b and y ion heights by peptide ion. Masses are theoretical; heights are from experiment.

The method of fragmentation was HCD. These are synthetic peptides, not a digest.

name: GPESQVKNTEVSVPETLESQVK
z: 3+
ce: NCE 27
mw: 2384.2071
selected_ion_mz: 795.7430
MZ: [147.1128, 461.2718, 515.7744, 565.3086, 590.3144, 598.2831, 628.8095, 703.3985, 791.3914, 804.4462, 840.4210, 933.4888, 1030.5415, 1070.5112, 1070.5238, 1216.6420, 1256.6117, 1355.6802]
relInt: [6, 6, 49, 6, 4, 4, 10, 5, 5, 11, 4, 7, 100, 8, 8, 8, 8, 10]
ann: ["y1", "y4", "y9²⁺", "y10²⁺", "y5", "b6", "b12²⁺", "y6", "b15²⁺", "y7", "b8", "y8", "y9", "b10", "b20²⁺", "y11", "b12", "b13"]

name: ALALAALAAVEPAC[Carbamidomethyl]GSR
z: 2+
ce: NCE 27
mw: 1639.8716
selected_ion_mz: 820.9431
MZ: [175.1190, 185.1284, 256.1656, 262.1510, 319.1725, 369.2496, 440.2867, 479.2031, 511.3239, 550.2402, 624.4079, 647.2930, 695.4450, 766.4822, 776.3356, 865.5505, 875.4040, 946.4411, 994.5931, 1017.4782, 1130.5623, 1201.5994, 1272.6365, 1385.7206]
relInt: [2, 6, 23, 1, 3, 13, 29, 3, 70, 2, 34, 82, 36, 27, 75, 12, 75, 100, 4, 98, 42, 32, 18, 2]
ann: ["y1", "b2", "b3", "y2", "y3", "b4", "b5", "y4", "b6", "y5", "b7", "y6", "b8", "b9", "y7", "b10", "y8", "y9", "b11", "y10", "y11", "y12", "y13", "y14"]

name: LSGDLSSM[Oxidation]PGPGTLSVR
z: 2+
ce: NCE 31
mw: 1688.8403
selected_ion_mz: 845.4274
MZ: [175.1190, 201.1234, 258.1448, 274.1874, 361.2194, 373.1718, 442.2534, 474.3035, 486.2558, 515.7711, 573.2878, 575.3511, 632.3726, 659.3452, 660.3199, 729.4254, 786.4468, 807.3553, 883.4996, 961.4295, 1030.5350, 1117.5670, 1204.5990, 1317.6831, 1489.7316]
relInt: [4, 6, 1, 2, 6, 16, 3, 4, 2, 1, 2, 2, 1, 1, 1, 11, 6, 2, 100, 1, 7, 11, 12, 2, 1]
ann: ["y1", "b2", "b3", "y2", "y3", "b4", "y9²⁺", "y4", "b5", "y10²⁺", "b6", "y5", "y6", "y13²⁺", "b7", "y7", "y8", "b8", "y9", "b10", "y10", "y11", "y12", "y13", "y15"]

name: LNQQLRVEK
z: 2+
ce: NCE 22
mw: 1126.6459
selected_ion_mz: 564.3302
MZ: [147.1128, 228.1343, 276.1554, 356.1928, 450.7667, 484.2514, 507.7882, 900.5261, 981.5476]
relInt: [87, 35, 51, 25, 66, 30, 96, 46, 100]
ann: ["y1", "b2", "y2", "b3", "y7²⁺", "b4", "y8²⁺", "y7", "b8"]